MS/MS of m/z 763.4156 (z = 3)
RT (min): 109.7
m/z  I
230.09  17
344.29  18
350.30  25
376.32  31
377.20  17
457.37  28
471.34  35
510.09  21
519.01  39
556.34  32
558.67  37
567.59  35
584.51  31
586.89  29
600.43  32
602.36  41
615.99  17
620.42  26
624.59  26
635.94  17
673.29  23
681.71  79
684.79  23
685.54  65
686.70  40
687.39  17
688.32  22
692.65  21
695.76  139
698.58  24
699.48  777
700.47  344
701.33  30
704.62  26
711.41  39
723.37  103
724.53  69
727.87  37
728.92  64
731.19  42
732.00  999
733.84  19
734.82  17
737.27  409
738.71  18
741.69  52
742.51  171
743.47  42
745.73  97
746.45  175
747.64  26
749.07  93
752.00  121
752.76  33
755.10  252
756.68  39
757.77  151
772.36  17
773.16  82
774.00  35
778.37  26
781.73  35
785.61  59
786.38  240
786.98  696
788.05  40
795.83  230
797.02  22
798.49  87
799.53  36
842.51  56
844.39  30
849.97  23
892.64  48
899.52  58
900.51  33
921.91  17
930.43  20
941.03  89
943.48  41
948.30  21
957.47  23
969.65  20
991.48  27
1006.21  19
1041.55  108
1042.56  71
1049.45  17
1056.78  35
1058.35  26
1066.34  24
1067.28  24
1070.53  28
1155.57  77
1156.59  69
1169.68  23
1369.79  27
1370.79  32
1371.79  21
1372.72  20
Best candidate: [TMT6plex]-SIAVYYDNPHTVPPEK[TMT6plex]
Confidence: 0.99
Mods: a TMT 6/10/11-plex tag on the N-terminus and a TMT 6/10/11-plex tag on K16
Chemical formula: C100[13C]8H164N22[15N]2O30
Mass error: -0.2 ppm
Share of listed intensity explained: 39%
Measured neutral mass: 2287.225 Da
Ions assigned: 699.48 y4, 737.27 b11-H2O 2+ or b11-NH3 2+, 700.47 y4 M+1, 786.38 b12-H2O 2+, 795.83 b12 2+, 757.77 prec-H2O 3+, 695.76 b10 2+, 1041.55 b7, 745.73 b11 2+, 798.49 y5, 1155.57 b8, 1042.56 b7 M+1, 1156.59 b8 M+1, 899.52 y6, 892.64 b14 2+, 602.36 y3, 799.53 y5 M+1, 900.51 y6 M+1, 600.43 b4, 376.32 y1, 624.59 y9 2+

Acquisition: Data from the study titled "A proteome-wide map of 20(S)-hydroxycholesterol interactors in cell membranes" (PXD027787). Source organism: Mus musculus. Experimental condition: strain: NIH3T3; material: cell lysate; extract: biotinylated 20(S)-hydroxycholesterol probe pulldown; method: TMT6plex labelling, real-time search. Protein digestion was performed with trypsin. Precursor fragmentation: CID. The fragment scans are low resolution (about ±0.5 m/z).